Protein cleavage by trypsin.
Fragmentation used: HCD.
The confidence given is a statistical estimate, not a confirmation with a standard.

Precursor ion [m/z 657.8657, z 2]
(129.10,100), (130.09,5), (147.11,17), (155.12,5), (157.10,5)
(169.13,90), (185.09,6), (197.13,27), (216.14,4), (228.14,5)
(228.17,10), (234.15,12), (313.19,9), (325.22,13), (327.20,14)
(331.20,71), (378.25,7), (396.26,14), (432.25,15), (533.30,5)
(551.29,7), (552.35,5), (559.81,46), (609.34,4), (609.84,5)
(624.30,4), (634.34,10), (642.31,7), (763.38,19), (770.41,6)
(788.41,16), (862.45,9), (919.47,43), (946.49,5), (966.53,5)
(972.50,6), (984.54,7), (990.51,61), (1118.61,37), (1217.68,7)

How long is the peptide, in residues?
13 residues.

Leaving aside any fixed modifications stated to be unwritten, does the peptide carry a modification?
The answer is no.

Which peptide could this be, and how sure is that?
PVKAGVETTTPSK
Posterior probability: 0.99
Alternatives: -

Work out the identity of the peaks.
129.10: y1-H2O+, 130.09: y1-NH3+, 147.11: y1+, 157.10: internal GV, 169.13: a2+, 185.09: internal PS, 197.13: b2+, 216.14: y2-H2O+, 228.14: internal AGV, 228.17: internal VK, 234.15: y2+, 313.19: y3-H2O+, 325.22: b3+, 331.20: y3+, 378.25: b4-H2O+, 396.26: b4+, 432.25: y4+, 533.30: y5+, 551.29: y11-NH3++, 552.35: b6+, 559.81: y11++, 609.34: y12++, 634.34: y6+, 763.38: y7+, 862.45: y8+, 919.47: y9+, 966.53: b10-H2O+, 972.50: y10-H2O+, 984.54: b10+, 990.51: y10+, 1118.61: y11+, 1217.68: y12+

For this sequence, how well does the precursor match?
The expected m/z is 657.8668, making the error -1.7 ppm.